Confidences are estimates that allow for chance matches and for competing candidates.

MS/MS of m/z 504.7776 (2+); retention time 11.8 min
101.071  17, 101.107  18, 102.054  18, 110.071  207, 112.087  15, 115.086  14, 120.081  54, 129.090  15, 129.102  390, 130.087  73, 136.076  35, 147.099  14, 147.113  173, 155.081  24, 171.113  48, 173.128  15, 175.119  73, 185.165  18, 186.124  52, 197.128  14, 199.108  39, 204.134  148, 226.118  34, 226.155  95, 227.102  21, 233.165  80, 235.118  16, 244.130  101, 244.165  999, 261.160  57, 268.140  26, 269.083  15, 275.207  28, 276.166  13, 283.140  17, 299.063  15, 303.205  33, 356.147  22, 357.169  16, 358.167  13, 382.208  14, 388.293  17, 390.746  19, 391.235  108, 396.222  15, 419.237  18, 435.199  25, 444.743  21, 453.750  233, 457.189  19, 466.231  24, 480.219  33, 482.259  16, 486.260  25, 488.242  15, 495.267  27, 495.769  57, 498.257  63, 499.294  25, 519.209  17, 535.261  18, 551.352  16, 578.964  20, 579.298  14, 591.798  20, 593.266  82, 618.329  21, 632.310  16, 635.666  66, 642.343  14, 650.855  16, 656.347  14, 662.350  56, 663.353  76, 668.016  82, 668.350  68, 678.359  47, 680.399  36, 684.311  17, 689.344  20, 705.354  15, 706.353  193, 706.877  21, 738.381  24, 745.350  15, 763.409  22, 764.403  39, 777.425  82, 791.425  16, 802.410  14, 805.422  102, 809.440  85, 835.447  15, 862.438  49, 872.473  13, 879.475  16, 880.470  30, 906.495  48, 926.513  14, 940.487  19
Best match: RYDSALVGK
Match confidence: 0.90
Other candidates: none in contention
Modified residues: none
Source protein: Small ribosomal subunit protein uS7 (rpsG, B2UMU3)
Position in protein: 17-25
Termini: one end was not made by the enzyme
Annotated peaks: 101.107 -> imm. K, 112.087 -> imm. R-NH3, 129.102 -> y1-H2O, 130.087 -> y1-NH3, 136.076 -> imm. Y, 147.113 -> y1, 186.124 -> y2-H2O, 204.134 -> y2, 244.165 -> y5++, 303.205 -> y3, 435.199 -> b3, 495.769 -> prec-H2O++, 593.266 -> b5, 678.359 -> a6, 706.353 -> b6, 777.425 -> a7, 805.422 -> b7, 862.438 -> b8

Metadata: Organism: Akkermansia muciniphila ATCC BAA-835. Experimental condition: strain: MucT (ATCC BAA-835); material: cells; medium: basal medium; treatment: vehicle control; time: 12 h. Digested with trypsin. The instrument was Orbitrap Exploris 480, and the fragmentation method was HCD.